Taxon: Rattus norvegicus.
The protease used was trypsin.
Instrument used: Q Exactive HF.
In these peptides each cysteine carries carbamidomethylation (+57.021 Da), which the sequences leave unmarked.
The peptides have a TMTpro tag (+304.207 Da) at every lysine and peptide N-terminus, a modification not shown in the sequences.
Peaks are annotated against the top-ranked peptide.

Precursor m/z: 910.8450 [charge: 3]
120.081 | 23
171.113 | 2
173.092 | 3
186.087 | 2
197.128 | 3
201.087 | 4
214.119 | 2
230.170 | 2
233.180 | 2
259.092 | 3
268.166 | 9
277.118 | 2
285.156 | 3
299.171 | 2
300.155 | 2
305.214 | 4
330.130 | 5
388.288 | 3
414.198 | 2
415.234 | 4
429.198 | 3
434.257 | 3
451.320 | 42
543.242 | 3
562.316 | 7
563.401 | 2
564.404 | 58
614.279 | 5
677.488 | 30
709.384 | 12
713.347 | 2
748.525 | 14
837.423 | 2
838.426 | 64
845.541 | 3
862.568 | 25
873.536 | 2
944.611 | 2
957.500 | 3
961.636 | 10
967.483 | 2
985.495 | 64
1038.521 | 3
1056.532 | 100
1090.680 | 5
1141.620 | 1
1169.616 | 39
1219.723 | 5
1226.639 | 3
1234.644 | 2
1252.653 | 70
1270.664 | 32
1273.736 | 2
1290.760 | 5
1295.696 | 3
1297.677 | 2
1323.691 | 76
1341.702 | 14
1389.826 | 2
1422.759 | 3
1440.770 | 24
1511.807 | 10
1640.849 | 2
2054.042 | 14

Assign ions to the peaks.
451.32,y1
564.40,y2
677.49,y3
748.53,y4
862.57,y5
961.64,y6
1090.68,y7
1219.72,y8
1290.76,y9
1389.83,y10
434.26,b1
562.32,b2
709.38,b3
838.43,b4
985.50,b5
1056.53,b6
1169.62,b7
1270.66,b8
1341.70,b9
1440.77,b10
1511.81,b11
1640.85,b12
2054.04,b16
845.54,y5-NH3
944.61,y6-NH3
1273.74,y9-NH3
967.48,b5-H2O
1038.52,b6-H2O
1252.65,b8-H2O
1323.69,b9-H2O
1422.76,b10-H2O
957.50,a5
1141.62,a7
171.11,internal AV
173.09,internal TA
186.09,internal NA
201.09,internal AE
214.12,internal VN
259.09,internal EE
277.12,internal FE
285.16,internal VNA
299.17,internal NAI
300.16,internal VAE
330.13,internal AEE
414.20,internal EVNA
429.20,internal VAEE
120.08,F immonium
305.21,whole tag

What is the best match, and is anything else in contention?
EQFEFALTAVAEEVNAILK
Estimated confidence: almost certain, 99%
Also possible: nothing close